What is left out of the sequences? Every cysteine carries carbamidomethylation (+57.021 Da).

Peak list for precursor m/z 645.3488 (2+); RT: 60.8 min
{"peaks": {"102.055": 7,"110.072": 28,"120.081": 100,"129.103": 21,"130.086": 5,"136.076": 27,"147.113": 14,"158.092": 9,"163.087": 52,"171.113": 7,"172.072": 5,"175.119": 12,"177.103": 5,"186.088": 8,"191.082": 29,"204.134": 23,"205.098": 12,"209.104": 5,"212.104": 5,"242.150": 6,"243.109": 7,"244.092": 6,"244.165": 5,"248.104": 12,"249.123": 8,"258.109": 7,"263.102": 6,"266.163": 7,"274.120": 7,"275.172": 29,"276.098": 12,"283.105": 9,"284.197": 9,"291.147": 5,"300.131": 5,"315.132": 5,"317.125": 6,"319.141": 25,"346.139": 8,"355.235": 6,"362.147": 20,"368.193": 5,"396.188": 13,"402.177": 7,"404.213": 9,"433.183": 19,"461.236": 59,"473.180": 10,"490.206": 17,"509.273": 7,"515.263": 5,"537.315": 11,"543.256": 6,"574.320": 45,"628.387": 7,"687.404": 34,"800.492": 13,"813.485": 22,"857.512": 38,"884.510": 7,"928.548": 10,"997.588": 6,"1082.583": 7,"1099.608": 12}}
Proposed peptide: (+43.01)-FGNAGLLLGEAGK
Confidence: near certain
Mods: carbamylation on the N-terminus
Molecular formula: C57H92N16O18
Calculated monoisotopic mass: 1288.6776 Da
Matched intensity: 69%
Peaks accounted for: 102.06 -> imm(E), 120.08 -> imm(F), 129.10 -> y1-H2O, 130.09 -> y1-NH3, 147.11 -> y1, 158.09 -> internal NA-CO, 163.09 -> a1, 171.11 -> internal GL, 172.07 -> internal GN, 186.09 -> internal NA, 191.08 -> b1, 204.13 -> y2, 242.15 -> internal AGL, 243.11 -> internal GNA, 248.10 -> b2, 258.11 -> internal GEA, 275.17 -> y3, 284.20 -> internal GLL, 300.13 -> internal GNAG, 315.13 -> internal GEAG, 355.24 -> internal AGLL, 362.15 -> b3, 404.21 -> y4, 433.18 -> b4, 461.24 -> y5, 473.18 -> b5-NH3, 490.21 -> b5, 574.32 -> y6, 687.40 -> y7, 800.49 -> y8, 857.51 -> y9, 928.55 -> y10, 1082.58 -> y12-NH3, 1099.61 -> y12

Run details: The sample analysed here came from Homo sapiens. Sample details: clinical group: histologically normal; time: adult; material: kidney; extract: basic reversed-phase peptide fractionation; method: basic reversed-phase fractionation, LTQ Orbitrap Velos; fraction: 13. The fragmentation method was HCD.